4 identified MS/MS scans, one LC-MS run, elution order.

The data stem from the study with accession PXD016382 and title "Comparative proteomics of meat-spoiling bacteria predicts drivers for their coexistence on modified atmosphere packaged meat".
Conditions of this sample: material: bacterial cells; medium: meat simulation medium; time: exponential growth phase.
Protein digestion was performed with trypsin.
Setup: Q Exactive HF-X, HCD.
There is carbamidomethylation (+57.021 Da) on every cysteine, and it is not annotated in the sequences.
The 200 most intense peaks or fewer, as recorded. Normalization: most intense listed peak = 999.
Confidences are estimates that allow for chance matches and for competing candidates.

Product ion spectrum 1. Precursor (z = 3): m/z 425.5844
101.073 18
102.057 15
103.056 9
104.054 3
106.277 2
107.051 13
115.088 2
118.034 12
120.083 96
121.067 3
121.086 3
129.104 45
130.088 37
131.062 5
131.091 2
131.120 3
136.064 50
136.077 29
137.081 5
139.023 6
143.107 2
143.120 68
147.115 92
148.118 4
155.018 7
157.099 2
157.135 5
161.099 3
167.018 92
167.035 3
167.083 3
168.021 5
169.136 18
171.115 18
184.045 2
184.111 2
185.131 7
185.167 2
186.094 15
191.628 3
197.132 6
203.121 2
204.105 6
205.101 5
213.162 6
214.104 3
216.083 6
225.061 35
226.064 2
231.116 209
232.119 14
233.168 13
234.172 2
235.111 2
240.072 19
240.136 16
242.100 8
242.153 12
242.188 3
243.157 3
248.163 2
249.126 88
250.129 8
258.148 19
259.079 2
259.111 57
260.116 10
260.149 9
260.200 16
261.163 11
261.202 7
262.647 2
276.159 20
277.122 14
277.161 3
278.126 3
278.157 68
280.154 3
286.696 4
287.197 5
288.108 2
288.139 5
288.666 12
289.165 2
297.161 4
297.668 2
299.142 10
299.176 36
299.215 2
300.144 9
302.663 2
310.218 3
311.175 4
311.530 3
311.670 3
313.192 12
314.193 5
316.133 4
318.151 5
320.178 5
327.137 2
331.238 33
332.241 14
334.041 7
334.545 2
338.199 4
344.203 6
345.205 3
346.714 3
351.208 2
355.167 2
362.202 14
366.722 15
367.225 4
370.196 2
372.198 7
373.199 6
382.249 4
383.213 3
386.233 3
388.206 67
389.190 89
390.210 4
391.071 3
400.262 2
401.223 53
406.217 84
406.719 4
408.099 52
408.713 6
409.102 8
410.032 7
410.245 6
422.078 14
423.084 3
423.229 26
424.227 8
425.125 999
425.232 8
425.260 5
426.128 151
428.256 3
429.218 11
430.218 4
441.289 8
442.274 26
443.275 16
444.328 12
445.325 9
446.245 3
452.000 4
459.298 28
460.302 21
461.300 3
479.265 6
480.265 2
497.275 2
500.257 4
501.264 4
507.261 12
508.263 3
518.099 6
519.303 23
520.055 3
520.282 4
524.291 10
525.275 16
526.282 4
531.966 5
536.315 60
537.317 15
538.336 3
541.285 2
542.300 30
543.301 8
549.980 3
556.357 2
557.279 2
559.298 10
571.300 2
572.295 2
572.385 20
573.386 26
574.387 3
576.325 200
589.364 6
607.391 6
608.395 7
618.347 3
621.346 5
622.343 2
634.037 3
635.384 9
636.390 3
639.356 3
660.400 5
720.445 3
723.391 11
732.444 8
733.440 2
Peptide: EKGLNPVIFEK picked at isotope +1
Match probability: 0.99
Share of listed intensity explained: 15%; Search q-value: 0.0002; Neutral mass: 1273.731 Da (M+1 peak)
Peak assignments:
- 120.083: Imm-F
- 147.115: y1
- 536.315: y4
- 129.104: y1-H2O
- 130.088: y1-NH3
- 542.300: b5
- 423.229: y3
- 276.159: y2
- 258.148: b2
- 525.275: b5-NH3
- 240.136: b2-H2O
- 537.317: y4 M+1
- 366.722: y6 2+
- 102.057: a1
- 524.291: b5-H2O
- 260.149: y4-NH3 2+
- 635.384: y5
- 543.301: b5 M+1
- 732.444: y6
- 410.245: b4-H2O
- 320.178: b6 2+
- 621.346: b6-H2O
- 311.175: b6-H2O 2+
- 148.118: y1 M+1
- 526.282: b5-NH3 M+1
- 297.161: b3-H2O
- 367.225: y6 2+ M+1
- 639.356: b6
- 636.390: y5 M+1
- 311.670: b6-NH3 2+
- 277.161: y2 M+1
- 121.067: b2-NH3 2+
- 121.086: Imm-F M+1
- 428.256: b4
- 131.091: y1-NH3 M+1
- 733.440: y6 M+1
- 400.262: a4
- 262.647: b5-H2O 2+

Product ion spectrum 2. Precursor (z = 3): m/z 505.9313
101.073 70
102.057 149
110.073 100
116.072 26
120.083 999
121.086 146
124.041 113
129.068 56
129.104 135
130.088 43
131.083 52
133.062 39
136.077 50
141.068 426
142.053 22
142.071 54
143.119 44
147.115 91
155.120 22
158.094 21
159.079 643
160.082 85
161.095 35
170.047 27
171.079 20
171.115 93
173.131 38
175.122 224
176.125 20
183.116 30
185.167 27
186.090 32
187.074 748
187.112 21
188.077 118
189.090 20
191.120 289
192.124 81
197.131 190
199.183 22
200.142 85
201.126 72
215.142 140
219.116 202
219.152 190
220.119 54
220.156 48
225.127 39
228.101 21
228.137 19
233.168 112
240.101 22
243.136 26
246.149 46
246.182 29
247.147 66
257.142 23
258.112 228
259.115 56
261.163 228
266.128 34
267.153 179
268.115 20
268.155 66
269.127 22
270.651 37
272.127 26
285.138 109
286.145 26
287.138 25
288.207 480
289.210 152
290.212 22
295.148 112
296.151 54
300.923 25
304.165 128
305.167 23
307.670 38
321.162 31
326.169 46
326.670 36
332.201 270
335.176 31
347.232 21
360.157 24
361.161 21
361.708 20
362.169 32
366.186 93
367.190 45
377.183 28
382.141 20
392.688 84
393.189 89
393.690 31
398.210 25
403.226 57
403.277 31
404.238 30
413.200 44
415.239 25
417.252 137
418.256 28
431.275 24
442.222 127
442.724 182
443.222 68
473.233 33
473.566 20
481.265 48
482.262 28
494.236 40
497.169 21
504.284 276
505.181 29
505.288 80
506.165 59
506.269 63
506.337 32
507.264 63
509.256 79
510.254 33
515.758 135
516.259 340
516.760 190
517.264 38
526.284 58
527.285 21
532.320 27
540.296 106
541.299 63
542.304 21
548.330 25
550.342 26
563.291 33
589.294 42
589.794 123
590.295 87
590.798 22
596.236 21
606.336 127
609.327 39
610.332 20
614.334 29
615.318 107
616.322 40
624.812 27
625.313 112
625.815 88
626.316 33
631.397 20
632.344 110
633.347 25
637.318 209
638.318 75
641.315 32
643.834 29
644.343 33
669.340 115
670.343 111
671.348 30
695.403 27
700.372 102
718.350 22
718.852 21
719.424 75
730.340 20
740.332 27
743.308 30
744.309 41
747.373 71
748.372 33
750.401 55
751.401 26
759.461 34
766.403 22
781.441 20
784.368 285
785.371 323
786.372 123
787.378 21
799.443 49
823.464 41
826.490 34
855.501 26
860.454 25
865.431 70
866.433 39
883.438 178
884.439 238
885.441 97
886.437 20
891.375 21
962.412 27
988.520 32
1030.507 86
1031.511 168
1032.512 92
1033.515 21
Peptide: EIFHQLDQSLER picked at isotope +1
Match probability: 0.99
Share of listed intensity explained: 29%; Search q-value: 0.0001; Neutral mass: 1514.772 Da (M+1 peak)
Peak assignments:
- 120.083: Imm-F
- 504.284: y4
- 884.439: b7 M+1
- 175.122: y1
- 637.318: b5-H2O
- 442.724: b7 2+ M+1
- 883.438: b7
- 102.057: a1
- 121.086: Imm-F M+1
- 215.142: a2
- 417.252: y3
- 304.165: y2
- 442.222: b7 2+
- 632.344: y5
- 615.318: y5-NH3
- 110.073: Imm-H
- 885.441: b7 M+2
- 505.288: y4 M+1
- 509.256: b4-H2O
- 638.318: b5-H2O M+1
- 747.373: y6
- 101.073: Imm-Q
- 865.431: b7-H2O
- 443.222: b7 2+ M+2
- 526.284: IFHQ internal
- 750.401: b6-H2O
- 413.200: FHQ internal
- 616.322: y5-NH3 M+1
- 225.127: b2-H2O
- 866.433: b7-H2O M+1
- 307.670: y5-H2O 2+
- 510.254: b4-H2O M+1
- 563.291: y9 2+
- 748.372: y6 M+1
- 988.520: y8
- 614.334: y5-H2O
- 418.256: y3 M+1
- 751.401: b6-H2O M+1
- 243.136: b2
- 633.347: y5 M+1
- 287.138: y2-NH3
- 860.454: y7
- 305.167: y2 M+1
- 527.285: IFHQ internal M+1
- 158.094: y1-NH3
- 176.125: y1 M+1
- 730.340: y6-NH3
- 886.437: b7 M+3

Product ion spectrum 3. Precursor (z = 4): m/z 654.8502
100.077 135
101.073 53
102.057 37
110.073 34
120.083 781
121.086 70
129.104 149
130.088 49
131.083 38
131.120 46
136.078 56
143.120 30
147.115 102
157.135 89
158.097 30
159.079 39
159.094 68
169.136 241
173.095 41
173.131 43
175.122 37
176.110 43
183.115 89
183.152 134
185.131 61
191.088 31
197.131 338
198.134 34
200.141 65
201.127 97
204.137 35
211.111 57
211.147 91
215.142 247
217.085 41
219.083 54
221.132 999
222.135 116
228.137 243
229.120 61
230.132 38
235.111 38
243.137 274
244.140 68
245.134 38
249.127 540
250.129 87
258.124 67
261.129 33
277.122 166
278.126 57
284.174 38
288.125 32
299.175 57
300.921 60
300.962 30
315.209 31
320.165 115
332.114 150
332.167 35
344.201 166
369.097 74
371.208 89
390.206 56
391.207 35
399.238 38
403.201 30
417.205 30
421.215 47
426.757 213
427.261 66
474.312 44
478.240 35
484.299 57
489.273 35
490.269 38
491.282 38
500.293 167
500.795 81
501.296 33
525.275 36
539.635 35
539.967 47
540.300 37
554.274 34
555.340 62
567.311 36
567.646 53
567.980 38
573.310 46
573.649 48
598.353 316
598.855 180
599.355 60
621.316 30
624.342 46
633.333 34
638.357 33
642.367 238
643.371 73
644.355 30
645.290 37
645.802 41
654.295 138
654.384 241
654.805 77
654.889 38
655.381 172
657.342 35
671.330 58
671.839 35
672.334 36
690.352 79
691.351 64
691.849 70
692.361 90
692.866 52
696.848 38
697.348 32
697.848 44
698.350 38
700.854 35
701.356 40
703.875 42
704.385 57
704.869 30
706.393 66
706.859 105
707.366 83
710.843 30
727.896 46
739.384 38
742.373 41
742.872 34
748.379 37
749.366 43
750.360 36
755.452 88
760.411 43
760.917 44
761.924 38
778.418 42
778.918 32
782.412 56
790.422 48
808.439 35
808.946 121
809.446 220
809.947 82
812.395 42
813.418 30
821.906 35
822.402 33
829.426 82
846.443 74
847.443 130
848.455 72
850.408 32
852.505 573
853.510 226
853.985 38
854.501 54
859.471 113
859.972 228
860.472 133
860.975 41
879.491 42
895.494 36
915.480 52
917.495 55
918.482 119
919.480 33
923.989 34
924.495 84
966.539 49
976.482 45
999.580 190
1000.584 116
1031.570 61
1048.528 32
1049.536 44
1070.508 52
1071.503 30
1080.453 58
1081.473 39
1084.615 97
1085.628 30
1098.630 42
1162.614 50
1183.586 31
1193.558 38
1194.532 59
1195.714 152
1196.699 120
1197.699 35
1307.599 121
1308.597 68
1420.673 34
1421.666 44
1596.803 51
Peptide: LNAGKTDEFTDDIPVFPISAISHK picked at isotope +1
Match probability: 0.99
Share of listed intensity explained: 33%; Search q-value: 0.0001; Neutral mass: 2615.372 Da (M+1 peak)
Peak assignments:
- 120.083: Imm-F
- 852.505: y8
- 598.353: y11 2+
- 228.137: b2
- 642.367: y6
- 853.510: y8 M+1
- 426.757: y8 2+
- 999.580: y9
- 598.855: y11 2+ M+1
- 500.293: y9 2+
- 344.201: PVF internal
- 1195.714: y11
- 332.114: TDD internal
- 129.104: y1-H2O
- 1307.599: b12
- 1000.584: y9 M+1
- 147.115: y1
- 371.208: y3
- 755.452: y7
- 829.426: b8
- 500.795: y9 2+ M+1
- 643.371: y6 M+1
- 121.086: Imm-F M+1
- 1308.597: b12 M+1
- 427.261: y8 2+ M+1
- 200.141: a2
- 555.340: y5
- 599.355: y11 2+ M+2
- 299.175: b3
- 211.111: b2-NH3
- 484.299: b5
- 130.088: y1-NH3
- 976.482: b9
- 1421.666: b13 M+1
- 812.395: b8-NH3
- 284.174: y2
- 491.282: y9-H2O 2+
- 399.238: y11 3+
- 102.057: Imm-E
- 645.290: b12-H2O 2+
- 1420.673: b13
- 110.073: Imm-H
- 501.296: y9 2+ M+2
- 710.843: b13 2+

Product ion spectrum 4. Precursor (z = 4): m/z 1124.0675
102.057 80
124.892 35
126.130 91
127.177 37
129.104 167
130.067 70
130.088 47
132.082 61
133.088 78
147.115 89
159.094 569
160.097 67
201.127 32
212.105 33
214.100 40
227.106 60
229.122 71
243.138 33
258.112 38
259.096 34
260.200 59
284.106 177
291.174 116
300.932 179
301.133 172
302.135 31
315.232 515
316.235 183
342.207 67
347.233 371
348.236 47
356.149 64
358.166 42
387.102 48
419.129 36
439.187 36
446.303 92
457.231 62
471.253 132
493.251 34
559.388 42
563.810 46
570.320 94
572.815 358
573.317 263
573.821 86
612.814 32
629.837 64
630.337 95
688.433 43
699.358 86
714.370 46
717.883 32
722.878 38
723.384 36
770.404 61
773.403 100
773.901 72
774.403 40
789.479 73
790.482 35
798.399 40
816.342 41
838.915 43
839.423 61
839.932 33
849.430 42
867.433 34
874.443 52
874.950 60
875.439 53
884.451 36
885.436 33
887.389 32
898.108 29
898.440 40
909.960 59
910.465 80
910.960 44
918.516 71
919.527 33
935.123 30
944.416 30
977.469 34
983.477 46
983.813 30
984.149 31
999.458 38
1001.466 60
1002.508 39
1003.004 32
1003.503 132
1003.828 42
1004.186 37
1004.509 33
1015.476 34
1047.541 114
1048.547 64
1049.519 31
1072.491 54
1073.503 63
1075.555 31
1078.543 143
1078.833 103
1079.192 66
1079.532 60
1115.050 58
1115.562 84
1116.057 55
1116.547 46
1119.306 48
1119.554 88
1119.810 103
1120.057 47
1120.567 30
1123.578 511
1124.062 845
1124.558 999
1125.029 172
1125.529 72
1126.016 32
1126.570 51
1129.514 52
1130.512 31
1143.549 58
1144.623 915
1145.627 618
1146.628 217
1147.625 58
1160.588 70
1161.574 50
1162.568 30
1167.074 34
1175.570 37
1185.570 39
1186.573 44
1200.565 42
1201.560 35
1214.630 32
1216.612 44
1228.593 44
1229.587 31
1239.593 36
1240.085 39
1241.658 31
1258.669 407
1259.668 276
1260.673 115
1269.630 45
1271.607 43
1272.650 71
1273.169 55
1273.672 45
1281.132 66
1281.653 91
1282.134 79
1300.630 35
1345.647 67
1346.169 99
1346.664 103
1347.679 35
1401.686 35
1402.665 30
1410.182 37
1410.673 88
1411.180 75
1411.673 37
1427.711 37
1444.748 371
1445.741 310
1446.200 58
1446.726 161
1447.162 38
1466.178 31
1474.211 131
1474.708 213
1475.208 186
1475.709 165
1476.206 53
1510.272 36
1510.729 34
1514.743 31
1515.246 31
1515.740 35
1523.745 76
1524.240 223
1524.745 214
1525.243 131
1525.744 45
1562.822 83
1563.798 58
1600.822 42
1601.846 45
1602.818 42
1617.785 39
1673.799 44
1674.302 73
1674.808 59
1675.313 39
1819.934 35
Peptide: LDLEVEANYIKEQMAAGKPETTEEEAGVWNPEETELVSLK picked at isotope +3
Match probability: 0.99
Share of listed intensity explained: 55%; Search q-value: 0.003; Neutral mass: 4492.241 Da (M+3 peak)
Peak assignments:
- 1144.623: y10
- 1145.627: y10 M+1
- 159.094: Imm-W
- 1258.669: y11
- 347.233: y3
- 1444.748: y12
- 572.815: y10 2+
- 1445.741: y12 M+1
- 1259.668: y11 M+1
- 573.317: y10 2+ M+1
- 1524.240: b28 2+ M+1
- 1146.628: y10 M+2
- 1524.745: b28 2+ M+2
- 1474.708: b27 2+ M+1
- 1475.208: b27 2+ M+2
- 301.133: WN internal
- 129.104: y1-H2O
- 1475.709: b27 2+ M+3
- 471.253: b4
- 1003.503: b18 2+ M+2
- 1474.211: b27 2+
- 1525.243: b28 2+ M+3
- 1260.673: y11 M+2
- 773.403: b13 2+
- 630.337: y11 2+ M+1
- 570.320: b5
- 446.303: y4
- 147.115: y1
- 1410.673: b25 2+ M+1
- 573.821: y10 2+ M+2
- 699.358: b6
- 910.465: b16 2+ M+1
- 102.057: Imm-E
- 1523.745: b28 2+
- 1411.180: b25 2+ M+2
- 1674.302: b30 2+ M+1
- 789.479: y7
- 773.901: b13 2+ M+1
- 229.122: b2
- 918.516: y8
- 1160.588: b10
- 160.097: Imm-W M+1
- 342.207: b3
- 1345.647: b24 2+
- 1281.132: b23 2+
- 629.837: y11 2+
- 356.149: PEE internal
- 770.404: b7
- 839.423: b14 2+ M+1
- 227.106: PE internal
- 874.950: b15 2+ M+1
- 909.960: b16 2+
- 260.200: y2
- 1674.808: b30 2+ M+2
- 1147.625: y10 M+3
- 874.443: b15 2+
- 130.088: y1-NH3
- 348.236: y3 M+1
- 714.370: y12-NH3 2+
- 563.810: y10-H2O 2+
- 1216.612: b22 2+
- 910.960: b16 2+ M+2
- 1673.799: b30 2+
- 1186.573: y21-H2O 2+
- 838.915: b14 2+
- 688.433: y6
- 559.388: y5
- 1600.822: y14
- 358.166: DLE internal
- 774.403: b13 2+ M+2
- 1675.313: b30 2+ M+3
- 1002.508: b18 2+
- 258.112: EQ internal
- 722.878: y12 2+
- 1410.182: b25 2+
- 1427.711: y12-NH3
- 1411.673: b25 2+ M+3
- 723.384: y12 2+ M+1
- 884.451: b8
- 1401.686: b25-NH3 2+
- 1515.740: b28-H2O 2+ M+2
- 790.482: y7 M+1
- 259.096: EE internal
- 867.433: b8-NH3
- 839.932: b14 2+ M+2
- 212.105: NP internal
- 243.138: LE internal
- 919.527: y8 M+1
- 1003.004: b18 2+ M+1
- 201.127: a2
- 1515.246: b28-H2O 2+ M+1
- 302.135: WN internal M+1
- 1514.743: b28-H2O 2+
- 1241.658: y11-NH3